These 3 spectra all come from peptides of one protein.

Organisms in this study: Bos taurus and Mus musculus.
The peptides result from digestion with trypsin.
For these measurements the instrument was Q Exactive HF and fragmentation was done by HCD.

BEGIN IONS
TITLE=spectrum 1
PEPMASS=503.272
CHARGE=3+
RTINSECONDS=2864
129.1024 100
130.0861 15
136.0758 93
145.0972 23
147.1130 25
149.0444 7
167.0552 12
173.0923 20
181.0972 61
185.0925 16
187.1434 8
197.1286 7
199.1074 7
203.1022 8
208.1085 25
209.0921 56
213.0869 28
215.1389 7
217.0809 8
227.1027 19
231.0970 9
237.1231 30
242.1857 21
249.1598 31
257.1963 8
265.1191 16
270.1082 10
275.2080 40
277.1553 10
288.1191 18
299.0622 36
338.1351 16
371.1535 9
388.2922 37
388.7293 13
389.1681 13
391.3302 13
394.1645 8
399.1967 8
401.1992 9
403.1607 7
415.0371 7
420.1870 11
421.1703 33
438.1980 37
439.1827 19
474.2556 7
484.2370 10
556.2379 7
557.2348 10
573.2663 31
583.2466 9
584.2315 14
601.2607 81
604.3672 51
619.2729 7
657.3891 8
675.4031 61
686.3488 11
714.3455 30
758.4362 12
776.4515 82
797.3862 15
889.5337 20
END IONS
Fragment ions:
147.1130	y_1
275.2080	y_2
388.2922	y_3
604.3672	y_5
675.4031	y_6
776.4515	y_7
388.7293	y_7^2+
889.5337	y_8
619.2729	b_5
129.1024	y_1-H2O
130.0861	y_1-NH3
257.1963	y_2-H2O
657.3891	y_6-H2O
758.4362	y_7-H2O
208.1085	b_2-H2O
209.0921	b_2-NH3
338.1351	b_3-NH3
438.1980	b_4-H2O
439.1827	b_4-NH3
601.2607	b_5-H2O
714.3455	b_6-H2O
145.0972	internal-TA-CO
173.0923	internal-TA
187.1434	internal-LT-CO
197.1286	internal-LT-H2O
199.1074	internal-PE-CO
203.1022	internal-ET-CO
213.0869	internal-ET-H2O
215.1389	internal-LT
217.0809	internal-TD
227.1027	internal-PE
231.0970	internal-ET
237.1231	internal-TY-CO
242.1857	internal-LK
249.1598	internal-YL-CO
265.1191	internal-TY
270.1082	internal-ATD-H2O
277.1553	internal-YL
288.1191	internal-ATD
389.1681	internal-TATD
394.1645	internal-ETY
136.0758	Imm-Y
Top hit: QPETYLTATDLKK (0.99)

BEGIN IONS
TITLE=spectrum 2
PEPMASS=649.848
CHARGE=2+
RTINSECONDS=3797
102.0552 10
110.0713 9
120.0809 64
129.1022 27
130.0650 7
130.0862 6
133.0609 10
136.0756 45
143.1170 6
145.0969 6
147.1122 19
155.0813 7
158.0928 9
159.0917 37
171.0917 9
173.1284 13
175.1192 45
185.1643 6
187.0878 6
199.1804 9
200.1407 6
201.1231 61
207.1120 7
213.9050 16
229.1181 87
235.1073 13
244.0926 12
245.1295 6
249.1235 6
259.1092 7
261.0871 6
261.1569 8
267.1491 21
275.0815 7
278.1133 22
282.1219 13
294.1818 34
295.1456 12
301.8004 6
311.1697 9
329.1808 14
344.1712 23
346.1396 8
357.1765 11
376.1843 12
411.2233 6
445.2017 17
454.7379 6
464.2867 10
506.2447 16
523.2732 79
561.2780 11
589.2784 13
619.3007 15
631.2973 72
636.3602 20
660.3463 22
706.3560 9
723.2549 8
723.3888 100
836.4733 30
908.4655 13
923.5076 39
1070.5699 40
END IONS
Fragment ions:
175.1192	y_1
523.2732	y_4
636.3602	y_5
723.3888	y_6
836.4733	y_7
923.5076	y_8
1070.5699	y_9
229.1181	b_2
376.1843	b_3
158.0928	y_1-NH3
506.2447	y_4-NH3
706.3560	y_6-NH3
445.2017	b_4-H2O
201.1231	a_2
207.1120	internal-FS-CO
235.1073	internal-FS
102.0552	Imm-E
110.0713	Imm-H
120.0809	Imm-F
Top hit: VEFSISLPNHR (0.99)

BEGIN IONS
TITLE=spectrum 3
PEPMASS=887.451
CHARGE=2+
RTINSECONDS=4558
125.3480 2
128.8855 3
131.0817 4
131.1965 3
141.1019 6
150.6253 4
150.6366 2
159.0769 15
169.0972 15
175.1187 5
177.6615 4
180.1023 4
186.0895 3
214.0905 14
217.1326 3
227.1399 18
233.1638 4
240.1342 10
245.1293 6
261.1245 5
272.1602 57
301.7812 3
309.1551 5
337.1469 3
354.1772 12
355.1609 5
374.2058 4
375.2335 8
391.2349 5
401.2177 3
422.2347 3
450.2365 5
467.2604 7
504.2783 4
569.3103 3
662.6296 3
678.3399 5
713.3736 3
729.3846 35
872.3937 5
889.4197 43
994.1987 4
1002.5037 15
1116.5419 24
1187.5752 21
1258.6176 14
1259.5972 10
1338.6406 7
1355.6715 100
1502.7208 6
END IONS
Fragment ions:
175.1187	y_1
375.2335	y_3
504.2783	y_4
729.3846	y_6
889.4197	y_7
1002.5037	y_8
1116.5419	y_9
1187.5752	y_10
1258.6176	y_11
1355.6715	y_12
678.3399	y_12^2+
1502.7208	y_13
159.0769	b_2
272.1602	b_3
872.3937	y_7-NH3
1338.6406	y_12-NH3
401.2177	b_4-H2O
569.3103	b_6-H2O
131.0817	a_2
141.1019	internal-PA-CO
169.0972	internal-PA
217.1326	internal-FP-CO
240.1342	internal-PAA
245.1293	internal-FP
354.1772	internal-PAAN
355.1609	internal-PQE
467.2604	internal-PAANI
Top hit: SALFPAANIC(+57.02)PQESLR (0.99)

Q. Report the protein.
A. Interphotoreceptor matrix proteoglycan 1 (Impg1, Q8R1W8, Mus musculus).

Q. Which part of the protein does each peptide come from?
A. SALFPAANICPQESLR (71-86), VEFSISLPNHR (239-249), QPETYLTATDLKK (347-359).

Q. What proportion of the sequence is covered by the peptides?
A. The sequence coverage is 40 of 798 residues, equal to 5%.